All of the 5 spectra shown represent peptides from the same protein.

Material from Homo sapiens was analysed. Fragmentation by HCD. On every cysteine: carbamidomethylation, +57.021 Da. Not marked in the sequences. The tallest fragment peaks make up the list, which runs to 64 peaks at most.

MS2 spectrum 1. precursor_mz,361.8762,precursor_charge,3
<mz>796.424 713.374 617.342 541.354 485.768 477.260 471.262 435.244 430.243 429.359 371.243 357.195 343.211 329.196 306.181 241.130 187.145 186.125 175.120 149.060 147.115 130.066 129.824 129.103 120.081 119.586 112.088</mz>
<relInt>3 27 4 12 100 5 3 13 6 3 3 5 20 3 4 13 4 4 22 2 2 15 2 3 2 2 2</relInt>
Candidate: ITRPWSPAR
Probability correct: 0.99
Ions assigned: y1 175.120, y3 343.211, y4 430.243, y6 713.374, y6²⁺ 357.195, y7²⁺ 435.244, y8²⁺ 485.768, b3 371.243, b3²⁺ 186.125, a2 187.145, imm R-NH3 112.088

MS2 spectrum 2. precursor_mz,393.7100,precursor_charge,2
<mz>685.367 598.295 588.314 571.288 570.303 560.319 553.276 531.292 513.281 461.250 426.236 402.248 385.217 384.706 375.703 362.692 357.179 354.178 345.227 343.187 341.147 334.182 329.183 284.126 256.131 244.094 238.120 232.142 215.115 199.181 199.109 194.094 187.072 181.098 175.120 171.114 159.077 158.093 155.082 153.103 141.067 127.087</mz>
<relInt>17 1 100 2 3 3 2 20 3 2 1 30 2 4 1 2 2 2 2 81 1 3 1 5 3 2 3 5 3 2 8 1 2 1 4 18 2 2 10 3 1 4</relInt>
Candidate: TPGEGLGR
Probability correct: 0.99
Ions assigned: y1 175.120, y2 232.142, y3 345.227, y4 402.248, y5 531.292, y6 588.314, y7 685.367, y7²⁺ 343.187, b2 199.109, b3 256.131, y1-NH3 158.093, y2-NH3 215.115, y4-NH3 385.217, y5-H2O 513.281, y6-H2O 570.303, y6-NH3 571.288, y7-H2O²⁺ 334.182, b2-H2O 181.098, b3-H2O 238.120, a2 171.114, parent-H2O²⁺ 384.706, internal-PG-CO 127.087, internal-PG 155.082, internal-GE-CO 159.077, internal-GE 187.072, internal-GEG 244.094, internal-PGE 284.126, internal-PGEG 341.147, internal-GEGL 357.179

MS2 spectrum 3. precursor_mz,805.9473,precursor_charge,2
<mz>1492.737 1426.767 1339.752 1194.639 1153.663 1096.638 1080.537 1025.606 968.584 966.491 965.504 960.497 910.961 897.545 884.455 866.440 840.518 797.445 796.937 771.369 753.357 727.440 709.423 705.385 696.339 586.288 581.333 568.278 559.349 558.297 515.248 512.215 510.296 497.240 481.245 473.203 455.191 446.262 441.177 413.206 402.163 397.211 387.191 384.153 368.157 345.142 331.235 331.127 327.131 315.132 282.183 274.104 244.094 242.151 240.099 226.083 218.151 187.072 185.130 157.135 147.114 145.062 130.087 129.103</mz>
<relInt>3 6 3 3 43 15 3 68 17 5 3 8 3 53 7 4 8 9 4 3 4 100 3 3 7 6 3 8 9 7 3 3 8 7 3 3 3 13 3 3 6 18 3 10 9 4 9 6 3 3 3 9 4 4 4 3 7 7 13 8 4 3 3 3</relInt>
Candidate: LASGEGAGAGLPALDLAK
Probability correct: 0.99
Ions assigned: y1 147.114, y2 218.151, y3 331.235, y4 446.262, y5 559.349, y7 727.440, y8 840.518, y9 897.545, y10 968.584, y11 1025.606, y12 1096.638, y13 1153.663, y16 1426.767, b2 185.130, b6 515.248, b7 586.288, b10 771.369, b11 884.455, y1-H2O 129.103, y1-NH3 130.087, y7-H2O 709.423, b6-H2O 497.240, b7-H2O 568.278, b9-H2O 696.339, b10-H2O 753.357, b11-H2O 866.440, a2 157.135, parent-H2O²⁺ 796.937, internal-SG 145.062, internal-GE 187.072, internal-GEG-H2O 226.083, internal-AGL 242.151, internal-GEG 244.094, internal-SGE 274.104, internal-LPA 282.183, internal-GEGA 315.132, internal-SGEG 331.127, internal-ASGE 345.142, internal-PALD 397.211, internal-PALDL 510.296, internal-PALDLA 581.333

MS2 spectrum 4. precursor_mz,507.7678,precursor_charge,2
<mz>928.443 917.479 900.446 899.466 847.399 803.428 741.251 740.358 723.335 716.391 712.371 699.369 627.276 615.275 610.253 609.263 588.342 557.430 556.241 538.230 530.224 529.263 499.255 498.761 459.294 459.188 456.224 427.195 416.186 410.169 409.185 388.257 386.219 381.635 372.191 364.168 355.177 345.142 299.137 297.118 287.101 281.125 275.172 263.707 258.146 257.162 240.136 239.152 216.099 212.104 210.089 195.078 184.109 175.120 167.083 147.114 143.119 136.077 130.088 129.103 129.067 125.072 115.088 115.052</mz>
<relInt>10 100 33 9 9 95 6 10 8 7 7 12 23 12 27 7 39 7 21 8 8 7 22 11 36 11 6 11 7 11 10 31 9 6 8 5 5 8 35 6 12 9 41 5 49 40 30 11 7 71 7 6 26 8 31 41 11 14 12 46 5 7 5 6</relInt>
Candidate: PNSQEALQK
Probability correct: 0.99
Ions assigned: y1 147.114, y2 275.172, y3 388.257, y4 459.294, y5 588.342, y6 716.391, y7 803.428, y8 917.479, b2 212.104, b3 299.137, b4 427.195, b5 556.241, b6 627.276, b7 740.358, y1-H2O 129.103, y1-NH3 130.088, y2-H2O 257.162, y2-NH3 258.146, y6-NH3 699.369, y8-H2O 899.466, y8-NH3 900.446, b2-NH3 195.078, b3-H2O 281.125, b4-H2O 409.185, b4-NH3 410.169, b5-H2O 538.230, b6-H2O 609.263, b6-NH3 610.253, b7-NH3 723.335, a2 184.109, parent-H2O²⁺ 498.761, parent-NH3²⁺ 499.255, internal-SQ 216.099, internal-SQE 345.142, internal-NSQE 459.188

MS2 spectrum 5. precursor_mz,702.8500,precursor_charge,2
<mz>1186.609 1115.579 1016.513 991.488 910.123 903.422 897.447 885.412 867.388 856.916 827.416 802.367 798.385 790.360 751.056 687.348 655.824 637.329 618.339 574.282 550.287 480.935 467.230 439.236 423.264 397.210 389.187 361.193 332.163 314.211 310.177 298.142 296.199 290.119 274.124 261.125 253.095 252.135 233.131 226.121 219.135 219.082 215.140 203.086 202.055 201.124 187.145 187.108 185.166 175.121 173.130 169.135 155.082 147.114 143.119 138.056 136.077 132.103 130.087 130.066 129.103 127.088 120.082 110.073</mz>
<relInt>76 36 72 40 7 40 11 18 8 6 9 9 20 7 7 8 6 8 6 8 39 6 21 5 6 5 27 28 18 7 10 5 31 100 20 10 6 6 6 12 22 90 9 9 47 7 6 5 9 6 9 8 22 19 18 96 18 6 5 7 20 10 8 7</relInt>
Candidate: AM[Oxidation]AVLTDHPYASL
Probability correct: 0.99
Ions assigned: y1 132.103, y2 219.135, y5 550.287, y6 687.348, y7 802.367, y8 903.422, y9 1016.513, y10 1115.579, y11 1186.609, b2 219.082, b3 290.119, b4 389.187, y2-H2O 201.124, y8-H2O 885.412, b2-CH4SO 155.082, b3-CH4SO 226.121, a4 361.193, internal-LT-CO 187.145, internal-LT 215.140, internal-PY-CO 233.131, internal-DH 253.095, internal-PY 261.125, internal-VLT-H2O 296.199, internal-VLT 314.211, internal-PYA 332.163, internal-LTDH 467.230, imm H 110.073, imm Y 136.077

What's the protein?
Putative hydrolase DDAH2 (DDAH2, O95865).

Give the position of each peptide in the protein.
TPGEGLGR (3-10), LASGEGAGAGLPALDLAK (23-40), ITRPWSPAR (88-96), AMAVLTDHPYASL (198-210), PNSQEALQK (243-251).

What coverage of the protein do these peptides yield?
Coverage 20% (57/285 residues).